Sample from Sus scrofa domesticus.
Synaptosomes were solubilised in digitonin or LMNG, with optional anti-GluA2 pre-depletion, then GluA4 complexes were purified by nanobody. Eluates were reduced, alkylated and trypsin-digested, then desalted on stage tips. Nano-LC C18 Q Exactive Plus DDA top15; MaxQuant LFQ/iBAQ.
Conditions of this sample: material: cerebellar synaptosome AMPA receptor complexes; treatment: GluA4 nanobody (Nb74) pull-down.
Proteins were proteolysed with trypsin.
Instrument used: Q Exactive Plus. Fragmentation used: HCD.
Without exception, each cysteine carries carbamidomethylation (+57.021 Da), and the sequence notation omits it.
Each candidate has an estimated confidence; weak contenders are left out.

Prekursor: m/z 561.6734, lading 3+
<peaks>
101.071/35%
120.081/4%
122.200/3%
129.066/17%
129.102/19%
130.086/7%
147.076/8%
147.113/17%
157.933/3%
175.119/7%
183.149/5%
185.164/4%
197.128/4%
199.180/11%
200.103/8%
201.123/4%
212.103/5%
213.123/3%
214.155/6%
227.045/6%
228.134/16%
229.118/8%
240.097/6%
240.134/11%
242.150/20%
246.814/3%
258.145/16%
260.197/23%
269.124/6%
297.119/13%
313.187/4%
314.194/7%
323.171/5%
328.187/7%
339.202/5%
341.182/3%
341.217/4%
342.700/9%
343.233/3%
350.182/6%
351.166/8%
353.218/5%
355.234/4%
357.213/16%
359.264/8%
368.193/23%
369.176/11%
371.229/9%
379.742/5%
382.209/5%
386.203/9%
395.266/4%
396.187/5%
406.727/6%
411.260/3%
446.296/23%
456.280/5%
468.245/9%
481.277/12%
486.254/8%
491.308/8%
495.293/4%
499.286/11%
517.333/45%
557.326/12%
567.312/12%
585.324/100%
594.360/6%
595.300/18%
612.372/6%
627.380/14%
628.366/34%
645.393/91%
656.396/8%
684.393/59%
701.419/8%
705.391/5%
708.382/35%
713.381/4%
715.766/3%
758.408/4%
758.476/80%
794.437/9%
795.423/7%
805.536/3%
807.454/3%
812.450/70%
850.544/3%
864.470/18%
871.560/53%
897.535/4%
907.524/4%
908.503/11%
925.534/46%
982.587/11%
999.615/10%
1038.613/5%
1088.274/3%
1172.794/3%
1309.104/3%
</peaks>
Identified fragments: 147.113 -> y1+ +K, 260.197 -> y2+ +I, 359.264 -> y3+ +V, 446.296 -> y4+ +S, 517.333 -> y5+ +A, 645.393 -> y6+ +Q, 758.476 -> y7+ +I, 379.742 -> y7++, 871.560 -> y8+ +I, 999.615 -> y9+ +Q, 258.145 -> b2+ +KE, 357.213 -> b3+ +V, 486.254 -> b4+ +E, 585.324 -> b5+ +V, 684.393 -> b6+ +V, 342.700 -> b6++, 812.450 -> b7+ +Q, 406.727 -> b7++, 925.534 -> b8+ +I, 1038.613 -> b9+ +I, 129.102 -> y1-H2O+, 130.086 -> y1-NH3+, 627.380 -> y6-H2O+, 628.366 -> y6-NH3+, 314.194 -> y6-H2O++, 371.229 -> y7-NH3++, 982.587 -> y9-NH3+, 491.308 -> y9-H2O++, 240.134 -> b2-H2O+, 339.202 -> b3-H2O+, 468.245 -> b4-H2O+, 567.312 -> b5-H2O+, 794.437 -> b7-H2O+, 795.423 -> b7-NH3+, 907.524 -> b8-H2O+, 908.503 -> b8-NH3+, 557.326 -> a5+, 656.396 -> a6+, 897.535 -> a8+, 200.103 -> int QA, 201.123 -> int EV-CO, 214.155 -> int QI-CO, 228.134 -> int VQ, 229.118 -> int EV, 242.150 -> int QI, 313.187 -> int IQA, 328.187 -> int VEV, 341.217 -> int VQI, 355.234 -> int QII, 386.203 -> int QASV, 101.071 -> immonium Q
Call: KEVEVVQIIQASVIK (99%)
PTMs: none
Formula: C76H135N19O23
Theoretical neutral mass: 1681.9978 Da
Precursor mass error: +0.3 ppm
Share of listed intensity explained: 74%
Cleavages seen: 13 of 14
Observed mass: 1681.998 Da
Probable second peptide in the scan: EQGVLSFWR, charge 2, m/z 561.29; its peaks: 175.119 -> y1+, 595.300 -> y4+, 708.382 -> y5+, 807.454 -> y6+, 864.470 -> y7+